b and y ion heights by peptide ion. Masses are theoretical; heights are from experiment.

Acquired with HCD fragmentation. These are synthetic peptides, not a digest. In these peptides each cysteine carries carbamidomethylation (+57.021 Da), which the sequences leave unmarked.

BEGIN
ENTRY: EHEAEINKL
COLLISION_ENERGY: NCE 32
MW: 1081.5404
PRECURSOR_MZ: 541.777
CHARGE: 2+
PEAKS
<p m="132.102" h="7"/> [y1]
<p m="260.197" h="45"/> [y2]
<p m="267.109" h="100"/> [b2]
<p m="374.240" h="26"/> [y3]
<p m="396.151" h="47"/> [b3]
<p m="467.188" h="21"/> [b4]
<p m="476.230" h="18"/> [b8^2+]
<p m="477.256" h="26"/> [y8^2+]
<p m="487.324" h="10"/> [y4]
<p m="596.231" h="67"/> [b5]
<p m="616.366" h="9"/> [y5]
<p m="687.404" h="22"/> [y6]
<p m="709.315" h="32"/> [b6]
<p m="816.446" h="39"/> [y7]
<p m="823.358" h="18"/> [b7]
<p m="951.453" h="3"/> [b8]
END

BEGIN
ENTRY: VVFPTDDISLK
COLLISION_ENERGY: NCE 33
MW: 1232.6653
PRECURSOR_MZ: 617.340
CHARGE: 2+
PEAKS
<p m="147.113" h="11"/> [y1]
<p m="199.144" h="64"/> [b2]
<p m="260.197" h="3"/> [y2]
<p m="346.213" h="3"/> [b3]
<p m="347.229" h="13"/> [y3]
<p m="444.737" h="84"/> [y8^2+]
<p m="460.313" h="12"/> [y4]
<p m="518.271" h="32"/> [y9^2+]
<p m="575.340" h="9"/> [y5]
<p m="690.367" h="14"/> [y6]
<p m="791.415" h="35"/> [y7]
<p m="888.467" h="100"/> [y8]
<p m="1035.536" h="46"/> [y9]
<p m="1134.604" h="3"/> [y10]
END

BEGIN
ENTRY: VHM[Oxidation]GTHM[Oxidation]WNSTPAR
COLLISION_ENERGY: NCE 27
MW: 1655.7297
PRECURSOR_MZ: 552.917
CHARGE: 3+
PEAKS
<p m="175.119" h="7"/> [y1]
<p m="237.135" h="75"/> [b2]
<p m="340.153" h="15"/> [b6^2+]
<p m="343.209" h="18"/> [y3]
<p m="384.170" h="10"/> [b3]
<p m="413.670" h="36"/> [b7^2+]
<p m="416.209" h="1"/> [y7^2+]
<p m="444.257" h="12"/> [y4]
<p m="489.727" h="17"/> [y8^2+]
<p m="506.710" h="12"/> [b8^2+]
<p m="531.289" h="36"/> [y5]
<p m="542.239" h="4"/> [b5]
<p m="558.256" h="10"/> [y9^2+]
<p m="563.732" h="19"/> [b9^2+]
<p m="607.247" h="4"/> [b10^2+]
<p m="608.780" h="3"/> [y10^2+]
<p m="637.291" h="28"/> [y11^2+]
<p m="645.331" h="37"/> [y6]
<p m="657.771" h="3"/> [b11^2+]
<p m="679.298" h="57"/> [b6]
<p m="710.808" h="100"/> [y12^2+]
<p m="779.338" h="8"/> [y13^2+]
<p m="826.333" h="4"/> [b7]
<p m="831.411" h="31"/> [y7]
<p m="978.446" h="6"/> [y8]
END

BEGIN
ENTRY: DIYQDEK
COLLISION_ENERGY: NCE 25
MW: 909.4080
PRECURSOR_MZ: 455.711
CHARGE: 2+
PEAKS
<p m="147.113" h="9"/> [y1]
<p m="229.118" h="18"/> [b2]
<p m="276.155" h="7"/> [y2]
<p m="341.656" h="6"/> [y5^2+]
<p m="391.182" h="8"/> [y3]
<p m="519.241" h="10"/> [y4]
<p m="682.304" h="100"/> [y5]
END

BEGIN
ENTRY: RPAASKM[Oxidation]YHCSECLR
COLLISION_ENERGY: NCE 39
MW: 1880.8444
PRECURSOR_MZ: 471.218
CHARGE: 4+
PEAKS
<p m="175.119" h="67"/> [y1]
<p m="254.161" h="21"/> [b2]
<p m="288.203" h="22"/> [y2]
<p m="325.198" h="78"/> [b3]
<p m="396.235" h="61"/> [b4]
<p m="448.234" h="66"/> [y3]
<p m="461.234" h="4"/> [b8^2+]
<p m="481.203" h="50"/> [y7^2+]
<p m="483.267" h="43"/> [b5]
<p m="529.764" h="12"/> [b9^2+]
<p m="562.734" h="7"/> [y8^2+]
<p m="577.276" h="45"/> [y4]
<p m="611.362" h="28"/> [b6]
<p m="636.252" h="6"/> [y9^2+]
<p m="653.295" h="4"/> [b11^2+]
<p m="664.308" h="92"/> [y5]
<p m="824.339" h="100"/> [y6]
<p m="961.398" h="29"/> [y7]
<p m="1124.461" h="9"/> [y8]
END